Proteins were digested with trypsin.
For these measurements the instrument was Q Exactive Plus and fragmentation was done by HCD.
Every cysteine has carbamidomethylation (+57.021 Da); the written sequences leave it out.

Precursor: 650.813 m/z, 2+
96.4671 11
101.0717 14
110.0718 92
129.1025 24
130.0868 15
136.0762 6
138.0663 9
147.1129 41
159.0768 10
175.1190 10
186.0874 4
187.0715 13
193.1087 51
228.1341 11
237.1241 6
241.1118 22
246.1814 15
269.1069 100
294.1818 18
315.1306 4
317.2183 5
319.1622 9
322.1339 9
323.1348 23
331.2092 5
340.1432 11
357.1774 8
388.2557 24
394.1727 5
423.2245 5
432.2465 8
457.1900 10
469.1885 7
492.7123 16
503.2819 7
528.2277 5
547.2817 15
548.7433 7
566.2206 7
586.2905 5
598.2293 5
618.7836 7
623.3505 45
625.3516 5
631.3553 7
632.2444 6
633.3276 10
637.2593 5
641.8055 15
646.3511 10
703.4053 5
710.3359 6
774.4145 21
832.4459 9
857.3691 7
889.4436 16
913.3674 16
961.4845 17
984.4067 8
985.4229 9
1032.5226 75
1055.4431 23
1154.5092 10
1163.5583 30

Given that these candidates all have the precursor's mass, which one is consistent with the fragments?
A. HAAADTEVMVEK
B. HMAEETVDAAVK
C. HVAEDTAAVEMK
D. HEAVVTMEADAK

Best fit: B
Count the b and y ions that match: 3 for A, 21 for B, 3 for C and 3 for D.

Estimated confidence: 99%
Explained peaks: 269.1069 b2, 110.0718 immonium H, 1032.5226 y10, 147.1129 y1, 1163.5583 y11, 129.1025 y1-H2O, 388.2557 y4, 1055.4431 b10, 241.1118 a2, 961.4845 y9, 913.3674 b8, 492.7123 b9++, 246.1814 y2, 130.0868 y1-NH3, 641.8055 precursor-H2O++, 187.0715 internal DA, 340.1432 b3, 159.0768 internal DA-CO, 1154.5092 b11, 457.1900 b8++, 832.4459 y8, 322.1339 b3-H2O, 984.4067 b9, 357.1774 internal VDAA, 503.2819 y5, 469.1885 b4, 598.2293 b5, 703.4053 y7, 528.2277 b10++, 317.2183 y3